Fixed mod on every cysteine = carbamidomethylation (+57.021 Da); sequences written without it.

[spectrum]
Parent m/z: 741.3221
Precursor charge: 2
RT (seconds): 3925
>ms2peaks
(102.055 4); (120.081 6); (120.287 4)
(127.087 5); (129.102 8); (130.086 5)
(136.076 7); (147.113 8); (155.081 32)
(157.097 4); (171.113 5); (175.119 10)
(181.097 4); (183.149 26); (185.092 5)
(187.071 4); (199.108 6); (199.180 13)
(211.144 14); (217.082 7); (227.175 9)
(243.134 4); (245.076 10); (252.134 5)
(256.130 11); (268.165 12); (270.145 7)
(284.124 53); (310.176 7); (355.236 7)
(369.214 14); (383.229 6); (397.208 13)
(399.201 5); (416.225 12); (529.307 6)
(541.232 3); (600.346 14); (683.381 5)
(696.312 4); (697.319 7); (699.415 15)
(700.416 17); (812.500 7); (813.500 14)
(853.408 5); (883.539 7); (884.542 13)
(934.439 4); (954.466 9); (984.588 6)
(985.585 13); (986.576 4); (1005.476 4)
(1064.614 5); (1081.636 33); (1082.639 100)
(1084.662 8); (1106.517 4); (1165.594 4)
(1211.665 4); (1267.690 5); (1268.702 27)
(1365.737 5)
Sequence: DEMTATNFYFSR
Match confidence: 0.90
Molecular formula: C65H92N16O22S; Protein: Magnesium-protoporphyrin IX methyltransferase C-terminal domain-containing protein (PTTT1_LOCUS48475, A0A8J9X7X2); Location: 240-251; Species: Phaeodactylum tricornutum; Observed mass: 1480.630 Da
Peak assignments: 102.055: imm E; 120.081: imm F; 136.076: imm Y; 175.119: y1; 217.082: a2; 245.076: b2; 934.439: y7; 1005.476: y8; 1106.517: y9

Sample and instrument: Species sampled: Phaeodactylum tricornutum. The sample: strain: Pt1 CCMP2561; material: cells; time: 7 days. Protease used: trypsin. Mass spectrometer Q Exactive HF, fragmentation HCD.